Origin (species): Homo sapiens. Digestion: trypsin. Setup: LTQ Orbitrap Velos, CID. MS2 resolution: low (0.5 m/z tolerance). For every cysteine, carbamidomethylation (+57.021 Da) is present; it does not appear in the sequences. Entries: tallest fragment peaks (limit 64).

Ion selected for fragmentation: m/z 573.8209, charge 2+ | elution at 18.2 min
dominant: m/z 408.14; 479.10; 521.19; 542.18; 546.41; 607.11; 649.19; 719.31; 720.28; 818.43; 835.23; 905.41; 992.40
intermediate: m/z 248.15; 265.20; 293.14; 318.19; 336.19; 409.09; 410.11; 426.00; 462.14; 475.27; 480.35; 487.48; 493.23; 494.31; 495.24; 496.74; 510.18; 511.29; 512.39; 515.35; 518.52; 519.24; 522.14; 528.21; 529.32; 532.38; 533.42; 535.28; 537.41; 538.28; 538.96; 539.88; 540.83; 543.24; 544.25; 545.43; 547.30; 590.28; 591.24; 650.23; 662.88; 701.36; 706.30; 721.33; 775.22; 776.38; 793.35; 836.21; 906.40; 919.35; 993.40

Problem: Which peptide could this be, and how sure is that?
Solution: GPSSVEDIK(+8.01)AK(+8.01)
Confidence in the match: almost certain, 99%

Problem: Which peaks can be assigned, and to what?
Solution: 475.27 -> y4; 496.74 -> y9(2+) or b10(2+); 545.43 -> y10(2+); 590.28 -> y5; 591.24 -> y5 M+1; 701.36 -> y6-H2O; 719.31 -> y6; 818.43 -> y7; 905.41 -> y8; 906.40 -> y8 M+1; 992.40 -> y9 or b10

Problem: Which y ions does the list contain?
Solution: y4, y5, y6, y7, y8 and y10.

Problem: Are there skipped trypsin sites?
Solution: The peptide contains none.

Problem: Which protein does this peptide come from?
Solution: Nucleophosmin (NPM1, P06748), residues 240 to 250.